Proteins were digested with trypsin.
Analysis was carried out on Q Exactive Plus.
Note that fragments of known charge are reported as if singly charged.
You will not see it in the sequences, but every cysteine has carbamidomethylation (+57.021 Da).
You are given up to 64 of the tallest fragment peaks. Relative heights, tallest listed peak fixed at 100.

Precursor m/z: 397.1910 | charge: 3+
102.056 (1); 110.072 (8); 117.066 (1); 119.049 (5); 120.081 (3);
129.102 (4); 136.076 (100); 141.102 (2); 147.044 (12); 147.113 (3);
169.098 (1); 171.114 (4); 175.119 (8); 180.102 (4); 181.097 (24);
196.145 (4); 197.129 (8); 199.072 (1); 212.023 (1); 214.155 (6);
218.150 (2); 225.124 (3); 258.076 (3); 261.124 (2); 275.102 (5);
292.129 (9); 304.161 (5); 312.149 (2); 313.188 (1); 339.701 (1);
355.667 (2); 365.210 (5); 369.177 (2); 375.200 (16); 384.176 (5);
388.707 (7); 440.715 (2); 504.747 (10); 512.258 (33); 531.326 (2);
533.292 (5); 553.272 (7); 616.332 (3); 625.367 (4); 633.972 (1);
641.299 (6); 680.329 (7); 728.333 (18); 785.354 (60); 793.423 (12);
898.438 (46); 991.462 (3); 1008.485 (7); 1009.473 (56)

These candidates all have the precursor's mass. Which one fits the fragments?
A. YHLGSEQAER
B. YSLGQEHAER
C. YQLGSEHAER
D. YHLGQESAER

C
How many b and y ions match? 3 for A, 5 for B, 9 for C and 4 for D.

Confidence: near certain
Fragment assignments: 102.06 = imm. E, 110.07 = imm. H, 136.08 = imm. Y, 171.11 = int LG, 175.12 = y(1), 275.10 = b(2)-NH3, 292.13 = b(2), 304.16 = y(2), 312.15 = y(5)-H2O^2+, 355.67 = y(6)-H2O^2+, 375.20 = y(3), 384.18 = y(7)-H2O^2+, 440.72 = y(8)-H2O^2+, 504.75 = y(9)-H2O^2+, 512.26 = y(4), 641.30 = y(5), 728.33 = y(6), 785.35 = y(7), 898.44 = y(8), 1008.49 = y(9)-H2O, 1009.47 = y(9)-NH3